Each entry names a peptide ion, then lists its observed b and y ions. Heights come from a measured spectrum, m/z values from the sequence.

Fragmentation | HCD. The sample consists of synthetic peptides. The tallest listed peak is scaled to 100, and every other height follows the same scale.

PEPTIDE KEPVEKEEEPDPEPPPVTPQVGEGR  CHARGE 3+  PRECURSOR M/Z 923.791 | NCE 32
175.1190 1 y1
232.1404 6 y2
258.1448 6 b2
355.1976 1 b3
371.6957 4 y7 2+
418.2045 3 y4
422.2196 2 y8 2+
454.2660 6 b4
517.2729 2 y5
520.2802 15 y10 2+
549.7693 1 b9 2+
568.8066 97 y11 2+
583.3086 5 b5
598.2957 1 b10 2+
617.3329 100 y12 2+
645.3315 1 y6
655.8091 6 b11 2+
704.3356 1 b12 2+
711.4036 2 b6
730.3806 1 y14 2+
742.3842 22 y7
768.8569 3 b13 2+
817.3832 2 b14 2+
840.4462 1 b7
843.4319 11 y8
865.9096 1 b15 2+
942.5003 5 y9
969.4888 2 b8
1039.5531 31 y10
1098.5314 7 b9
1136.6058 22 y11
1233.6586 18 y12
1256.6138 1 y23 2+
1310.6111 5 b11
1459.7540 2 y14
1536.7064 4 b13

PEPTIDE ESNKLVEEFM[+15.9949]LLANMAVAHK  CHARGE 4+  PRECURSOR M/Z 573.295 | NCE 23
147.1128 5 y1
217.0819 4 b2
263.1608 2 y5 2+
284.1717 3 y2
328.6811 1 y6 2+
336.1898 1 b6 2+
355.2088 11 y3
385.7025 6 y7 2+
400.7111 4 b7 2+
405.5510 10 y11 3+
421.2211 25 y8 2+
454.2773 18 y4
454.5738 50 y12 3+
459.2198 4 b4
465.2324 6 b8 2+
477.7631 40 y9 2+
497.5880 9 y13 3+
525.3143 19 y5
534.3051 83 y10 2+
538.7666 5 b9 2+
540.6022 14 y14 3+
572.3038 9 b5
607.8228 100 y11 2+
611.3197 1 y16 3+
612.2843 9 b10 2+
656.3549 9 y6
668.8263 5 b11 2+
671.3723 12 b6
681.3571 63 y12 2+
692.0323 8 y18 3+
715.3553 2 b19 3+
721.0430 6 y19 3+
725.3683 2 b12 2+
745.8784 41 y13 2+
760.8869 2 b13 2+
770.3978 15 y7
800.4149 7 b7
810.3997 50 y14 2+
841.4349 23 y8
859.9338 2 y15 2+
929.4575 12 b8
954.5189 8 y9
1067.6030 4 y10

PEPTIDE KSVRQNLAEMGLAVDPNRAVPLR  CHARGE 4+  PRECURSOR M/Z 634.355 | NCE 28
175.1190 26 y1
288.2030 38 y2
357.2063 4 b6 2+
403.2350 13 y11 3+
413.7483 13 b7 2+
449.2669 19 b8 2+
461.7827 100 y8 2+
513.7881 28 b9 2+
519.2961 5 y9 2+
568.8304 18 y10 2+
579.3084 18 b10 2+
604.3489 39 y11 2+
607.8192 10 b11 2+
660.8909 15 y12 2+
664.3612 14 b12 2+
689.4017 67 y13 2+
699.8798 10 b13 2+
713.4053 4 b6
754.9219 35 y14 2+
802.7726 21 y22 3+
806.9274 20 b15 2+
819.4432 42 y15 2+
854.9618 11 y16 2+
1026.5691 5 b9